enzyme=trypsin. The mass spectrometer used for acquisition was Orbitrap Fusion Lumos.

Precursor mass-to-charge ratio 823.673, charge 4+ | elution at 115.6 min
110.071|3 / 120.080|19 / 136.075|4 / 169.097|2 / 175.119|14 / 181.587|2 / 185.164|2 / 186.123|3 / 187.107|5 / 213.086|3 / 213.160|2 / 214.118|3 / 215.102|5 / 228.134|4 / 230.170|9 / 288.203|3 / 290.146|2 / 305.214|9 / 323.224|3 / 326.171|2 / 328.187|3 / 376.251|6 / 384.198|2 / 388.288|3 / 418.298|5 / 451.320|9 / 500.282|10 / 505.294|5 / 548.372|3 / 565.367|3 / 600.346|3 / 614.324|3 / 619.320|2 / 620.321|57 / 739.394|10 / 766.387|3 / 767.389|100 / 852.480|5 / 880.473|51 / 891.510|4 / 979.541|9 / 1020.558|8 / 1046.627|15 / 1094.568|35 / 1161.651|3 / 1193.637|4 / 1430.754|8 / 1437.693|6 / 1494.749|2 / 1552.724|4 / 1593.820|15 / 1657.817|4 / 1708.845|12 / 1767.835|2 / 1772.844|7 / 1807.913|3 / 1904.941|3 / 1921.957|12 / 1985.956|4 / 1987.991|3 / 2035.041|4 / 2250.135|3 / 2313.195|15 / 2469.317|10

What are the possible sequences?
(tmtpro)-AEDFIVDVINVDYGM(ox)EDK(tmtpro)NPIDR
Confidence: 0.99

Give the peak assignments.
imm(F) 120.080, imm(Y) 136.075, y1 175.119, internal IV-CO 185.164, internal NV-CO 186.123, internal VD-CO 187.107, internal IV 213.160, internal NV 214.118, internal VD 215.102, internal IN 228.134, y2 290.146, whole tag 305.214, internal PID 326.171, internal IVD 328.187, b1 376.251, y4 500.282, b2 505.294, y5 614.324, b3 620.321, a4 739.394, b4 767.389, a5 852.480, b5 880.473, b6 979.541, y6 1046.627, b7 1094.568, y7 1161.651, b8 1193.637, y10-CH4SO 1430.754, y10 1494.749, y11-CH4SO 1593.820, y11 1657.817, y12-CH4SO 1708.845, y12 1772.844, y13-CH4SO 1807.913, y14-CH4SO 1921.957, y14 1985.956, y15-CH4SO 2035.041

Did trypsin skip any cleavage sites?
1 (after K18).

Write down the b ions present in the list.
b1, b2, b3, b4, b5, b6, b7 and b8.

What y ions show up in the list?
y1, y2, y4, y5, y6, y7, y10, y11, y12 and y14.

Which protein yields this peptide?
Deoxynucleoside triphosphate triphosphohydrolase SAMHD1 (Samhd1, Q60710), residues 537 to 559.